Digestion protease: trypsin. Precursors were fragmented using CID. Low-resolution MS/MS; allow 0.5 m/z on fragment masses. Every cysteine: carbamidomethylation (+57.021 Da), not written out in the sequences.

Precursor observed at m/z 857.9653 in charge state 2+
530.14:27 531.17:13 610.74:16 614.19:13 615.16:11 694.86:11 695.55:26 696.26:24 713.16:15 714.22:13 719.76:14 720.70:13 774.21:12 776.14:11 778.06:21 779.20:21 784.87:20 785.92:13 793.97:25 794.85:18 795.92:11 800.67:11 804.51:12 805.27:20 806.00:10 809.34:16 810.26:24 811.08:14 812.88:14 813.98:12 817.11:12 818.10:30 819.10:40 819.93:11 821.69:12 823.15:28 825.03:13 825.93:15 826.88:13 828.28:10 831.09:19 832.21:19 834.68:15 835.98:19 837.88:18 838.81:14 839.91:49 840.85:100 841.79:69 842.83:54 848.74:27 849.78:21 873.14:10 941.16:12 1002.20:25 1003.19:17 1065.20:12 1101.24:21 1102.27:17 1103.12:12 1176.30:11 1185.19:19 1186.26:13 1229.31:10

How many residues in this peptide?
Number of residues: 15.

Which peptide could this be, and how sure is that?
  KEEVKVEVEDGNVLK, 99%

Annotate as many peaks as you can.
848.74: precursor-H2O^2
530.14: y5
1002.20: y9
696.26: b6-NH3
1101.24: y10
1102.27: y10 iso1
1003.19: y9 iso1
713.16: b6
614.19: b5
774.21: y7
941.16: b8
1229.31: y11
873.14: y8

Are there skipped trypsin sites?
2 in total, after K1 and K5.

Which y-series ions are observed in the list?
y5, y7, y8, y9, y10 and y11.

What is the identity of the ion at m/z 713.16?
m/z 713.16 is labelled b6, which refers to the first 6 residues (KEEVKV), charge 1+.